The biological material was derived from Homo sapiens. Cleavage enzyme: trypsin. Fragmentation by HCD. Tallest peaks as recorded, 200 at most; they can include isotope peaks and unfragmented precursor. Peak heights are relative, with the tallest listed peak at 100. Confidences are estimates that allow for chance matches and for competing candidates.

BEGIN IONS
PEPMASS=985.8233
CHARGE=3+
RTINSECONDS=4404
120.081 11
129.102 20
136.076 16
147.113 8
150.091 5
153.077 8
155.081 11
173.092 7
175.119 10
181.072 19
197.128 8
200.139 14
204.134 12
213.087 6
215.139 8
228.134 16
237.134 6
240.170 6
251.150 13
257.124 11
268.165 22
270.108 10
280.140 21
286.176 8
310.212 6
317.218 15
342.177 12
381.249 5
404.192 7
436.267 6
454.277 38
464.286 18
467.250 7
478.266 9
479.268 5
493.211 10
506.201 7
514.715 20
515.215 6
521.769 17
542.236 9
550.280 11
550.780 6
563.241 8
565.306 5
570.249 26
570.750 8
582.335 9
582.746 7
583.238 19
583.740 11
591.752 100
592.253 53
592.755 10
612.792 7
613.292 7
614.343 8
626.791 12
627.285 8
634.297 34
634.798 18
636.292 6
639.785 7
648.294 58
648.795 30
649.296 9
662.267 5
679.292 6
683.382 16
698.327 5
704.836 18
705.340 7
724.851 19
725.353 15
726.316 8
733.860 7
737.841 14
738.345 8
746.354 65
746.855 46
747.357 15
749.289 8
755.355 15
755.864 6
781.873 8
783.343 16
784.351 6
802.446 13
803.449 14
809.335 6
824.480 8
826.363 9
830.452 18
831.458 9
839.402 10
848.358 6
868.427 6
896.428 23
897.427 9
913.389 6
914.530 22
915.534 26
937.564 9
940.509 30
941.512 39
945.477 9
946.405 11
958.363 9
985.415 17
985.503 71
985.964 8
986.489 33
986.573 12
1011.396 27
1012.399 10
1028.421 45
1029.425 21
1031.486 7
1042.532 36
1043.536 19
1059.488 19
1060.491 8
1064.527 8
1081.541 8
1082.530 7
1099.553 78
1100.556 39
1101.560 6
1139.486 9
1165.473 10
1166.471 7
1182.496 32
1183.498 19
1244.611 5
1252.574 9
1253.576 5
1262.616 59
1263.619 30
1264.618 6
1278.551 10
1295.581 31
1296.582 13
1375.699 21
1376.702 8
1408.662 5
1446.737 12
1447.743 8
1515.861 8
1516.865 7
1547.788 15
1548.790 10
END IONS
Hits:
1. (carb)-HVFDHFSDPGLLTALYGPDFTQHLGK - very high, 99%
Molecular formula: C137H195N35O39
Calculated mass: 2954.4351 Da
Precursor mass error: +4.4 ppm
Bonds covered: 24 of 25
Source protein: Tumor necrosis factor alpha-induced protein 8-like protein 2 (TNFAIP8L2, Q6P589)
Species: Homo sapiens
Assigned peaks: 147.11 (y1), 204.13 (y2), 317.22 (y3), 454.28 (y4), 582.34 (y5), 683.38 (y6), 830.45 (y7), 945.48 (y8), 1042.53 (y9), 521.77 (y9 2+), 1099.55 (y10), 550.28 (y10 2+), 1262.62 (y11), 1375.70 (y12), 1446.74 (y13), 1547.79 (y14), 181.07 (b1), 280.14 (b2), 542.24 (b4), 679.29 (b5), 826.36 (b6), 913.39 (b7), 1028.42 (b8), 514.72 (b8 2+), 563.24 (b9 2+), 1182.50 (b10), 591.75 (b10 2+), 1295.58 (b11), 648.29 (b11 2+), 1408.66 (b12), 704.84 (b12 2+), 755.36 (b13 2+), 129.10 (y1-H2O), 436.27 (y4-H2O), 565.31 (y5-NH3), 1081.54 (y10-H2O), 1082.53 (y10-NH3), 1244.61 (y11-H2O), 582.75 (b10-H2O 2+), 746.35 (b13-H2O 2+), 781.87 (b14-H2O 2+), 153.08 (a1), 155.08 (internal PG), 173.09 (internal TA), 197.13 (internal LT-H2O), 213.09 (internal DP), 215.14 (internal LT), 251.15 (internal HL), 268.17 (internal PGL), 270.11 (internal DPG), 286.18 (internal LTA), 381.25 (internal PGLL), 726.32 (internal PDFTQH), 120.08 (F immonium), 136.08 (Y immonium), 515.22 (b8 2+ iso1), 550.78 (y10 2+ iso1), 592.25 (b10 2+ iso1), 592.76 (b10 2+ iso2), 648.80 (b11 2+ iso1), 649.30 (b11 2+ iso2), 705.34 (b12 2+ iso1), 746.86 (b13-H2O 2+ iso1), 747.36 (b13-H2O 2+ iso2), 831.46 (y7 iso1), 1029.43 (b8 iso1), 1043.54 (y9 iso1), 1100.56 (y10 iso1), 1101.56 (y10 iso2), 1183.50 (b10 iso1), 1263.62 (y11 iso1), 1264.62 (y11 iso2), 1296.58 (b11 iso1), 1376.70 (y12 iso1), 1447.74 (y13 iso1), 1548.79 (y14 iso1)